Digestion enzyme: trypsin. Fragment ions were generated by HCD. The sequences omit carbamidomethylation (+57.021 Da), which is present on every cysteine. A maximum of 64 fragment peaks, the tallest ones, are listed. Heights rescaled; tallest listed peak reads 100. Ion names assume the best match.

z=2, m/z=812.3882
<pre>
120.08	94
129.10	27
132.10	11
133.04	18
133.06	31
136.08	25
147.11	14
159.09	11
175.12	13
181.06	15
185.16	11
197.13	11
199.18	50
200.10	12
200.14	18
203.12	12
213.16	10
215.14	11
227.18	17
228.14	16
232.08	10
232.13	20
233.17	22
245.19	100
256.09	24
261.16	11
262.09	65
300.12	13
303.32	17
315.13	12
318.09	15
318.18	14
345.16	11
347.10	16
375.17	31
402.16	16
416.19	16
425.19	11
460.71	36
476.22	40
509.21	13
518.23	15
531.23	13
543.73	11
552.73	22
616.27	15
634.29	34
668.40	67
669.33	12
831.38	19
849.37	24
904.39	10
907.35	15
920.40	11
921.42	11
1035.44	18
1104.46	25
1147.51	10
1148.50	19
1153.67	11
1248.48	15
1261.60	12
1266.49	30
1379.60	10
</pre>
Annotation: y1 +I 132.10; y2 +L 245.19; b2 +NM(ox) 262.09; b3 +I 375.17; b4 +T 476.22; b6 +GT 634.29; b8 +SQ 849.37; b9 +A 920.40; b10 +D 1035.44; b12 +CA 1266.49; b13 +I 1379.60; y2-H2O 227.18; b6-H2O 616.27; b12-H2O 1248.48; int(CAI) 345.16; int(ADC) 347.10; int(SQAD) 402.16; imm(C(cam)) 133.04
Interpretation: NM(ox)ITGTSQADCAILI, confident
Mods: oxidation on M2
Molecular formula: C66H114N18O25S2
Error: -1.6 ppm
Intensity explained: 35%
Backbone bonds with an ion: 10 of 14
Protein's organism: Candida albicans
Neutral mass: 1622.762 Da
Peptide ends: one end was not made by the enzyme